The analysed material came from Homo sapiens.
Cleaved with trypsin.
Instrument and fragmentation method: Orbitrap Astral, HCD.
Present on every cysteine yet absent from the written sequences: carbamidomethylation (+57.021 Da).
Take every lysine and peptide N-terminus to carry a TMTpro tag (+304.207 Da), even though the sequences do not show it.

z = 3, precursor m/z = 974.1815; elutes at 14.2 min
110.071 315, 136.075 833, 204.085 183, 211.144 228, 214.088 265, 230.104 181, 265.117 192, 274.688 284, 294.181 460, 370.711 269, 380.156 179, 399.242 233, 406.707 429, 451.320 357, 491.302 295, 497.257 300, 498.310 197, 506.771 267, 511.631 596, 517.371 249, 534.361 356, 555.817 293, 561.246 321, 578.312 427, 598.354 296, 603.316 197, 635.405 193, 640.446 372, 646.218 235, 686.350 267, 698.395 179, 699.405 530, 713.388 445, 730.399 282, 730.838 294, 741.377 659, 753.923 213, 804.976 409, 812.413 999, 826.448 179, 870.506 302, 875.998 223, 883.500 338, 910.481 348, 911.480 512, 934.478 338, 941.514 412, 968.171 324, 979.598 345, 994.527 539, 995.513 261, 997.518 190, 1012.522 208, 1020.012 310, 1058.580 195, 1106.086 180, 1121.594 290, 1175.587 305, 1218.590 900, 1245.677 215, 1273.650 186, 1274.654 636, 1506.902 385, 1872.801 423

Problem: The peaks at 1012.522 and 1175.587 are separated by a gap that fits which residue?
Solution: Spacing 163.065 -> tyrosine (Y), residue mass 163.063.

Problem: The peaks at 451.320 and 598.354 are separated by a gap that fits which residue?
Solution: For a gap of 147.034, the match is methionine (M) with oxidation, with residue mass 147.035.

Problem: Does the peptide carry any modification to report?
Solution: Yes, modified as follows: oxidation on M20.

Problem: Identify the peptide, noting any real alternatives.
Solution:
* DGTYAVTYVPLTAGMYTLTM[+15.9949]K - 0.99

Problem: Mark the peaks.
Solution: immonium Y (136.075), y1 (451.320), y2-64 (534.361), b3 (578.312), y2 (598.354), y3-64 (635.405), y3 (699.405), b4 (741.377), b5 (812.413), b6 (911.480), parent-18(3+) (968.171), b7-18 (994.527), b7 (1012.522), y6-18 (1058.580), b8 (1175.587), b9 (1274.654)